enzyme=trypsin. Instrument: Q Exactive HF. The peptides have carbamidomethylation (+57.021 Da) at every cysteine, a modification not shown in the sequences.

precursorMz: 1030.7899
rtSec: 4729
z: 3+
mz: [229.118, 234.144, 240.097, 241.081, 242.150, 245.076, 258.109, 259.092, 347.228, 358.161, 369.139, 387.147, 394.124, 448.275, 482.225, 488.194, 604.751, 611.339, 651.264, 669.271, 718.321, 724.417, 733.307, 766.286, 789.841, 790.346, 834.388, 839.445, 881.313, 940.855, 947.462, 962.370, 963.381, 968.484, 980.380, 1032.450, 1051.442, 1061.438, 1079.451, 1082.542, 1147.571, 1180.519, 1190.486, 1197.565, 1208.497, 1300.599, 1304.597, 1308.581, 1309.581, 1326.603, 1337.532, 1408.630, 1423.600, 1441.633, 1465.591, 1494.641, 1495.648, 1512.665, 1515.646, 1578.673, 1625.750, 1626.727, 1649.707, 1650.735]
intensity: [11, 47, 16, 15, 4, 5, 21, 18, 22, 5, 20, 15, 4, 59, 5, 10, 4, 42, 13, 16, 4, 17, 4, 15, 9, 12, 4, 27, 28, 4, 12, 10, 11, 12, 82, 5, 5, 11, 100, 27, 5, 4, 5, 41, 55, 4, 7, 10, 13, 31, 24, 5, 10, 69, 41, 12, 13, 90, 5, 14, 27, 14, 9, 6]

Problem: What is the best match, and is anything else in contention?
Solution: KDEDYDDVVEEQLADEDNEDLYTLSK
Posterior probability: 99%

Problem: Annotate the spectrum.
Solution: VE internal = 229.118; y2 = 234.144; EQ-H2O internal = 240.097; EE-H2O internal = 241.081; QL internal = 242.150; DE internal = 245.076; EQ internal = 258.109; EE internal = 259.092; y3 = 347.228; VEE internal = 358.161; DYD internal = 394.124; y4 = 448.275; b4 = 488.194; b10 2+ = 604.751; y5 = 611.339; b5 = 651.264; b11 2+ = 669.271; y6 = 724.417; b12 2+ = 733.307; b6 = 766.286; b13 2+ = 789.841; b13 2+ iso1 = 790.346; y7 = 839.445; b7 = 881.313; b8-H2O = 962.370; b8-H2O iso1 = 963.381; y8 = 968.484; b8 = 980.380; b9-H2O = 1061.438; b9 = 1079.451; y9 = 1082.542; b10-H2O = 1190.486; y10 = 1197.565; b10 = 1208.497; y11-H2O = 1308.581; y11-NH3 = 1309.581; y11 = 1326.603; b11 = 1337.532; y12 = 1441.633; b12 = 1465.591; y13-H2O = 1494.641; y13-NH3 = 1495.648; y13 = 1512.665; b13 = 1578.673; y14 = 1625.750; b14 = 1649.707

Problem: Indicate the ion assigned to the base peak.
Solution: The peak at m/z 1079.451 is assigned to b9, which represents the first 9 residues (KDEDYDDVV), charge 1+.

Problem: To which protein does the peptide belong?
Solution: TOG domain-containing protein (100114314, A0A7M7G908), residues 812 to 837.

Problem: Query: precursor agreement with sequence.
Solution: theoretical_mz=1030.7860; error=+3.8 ppm.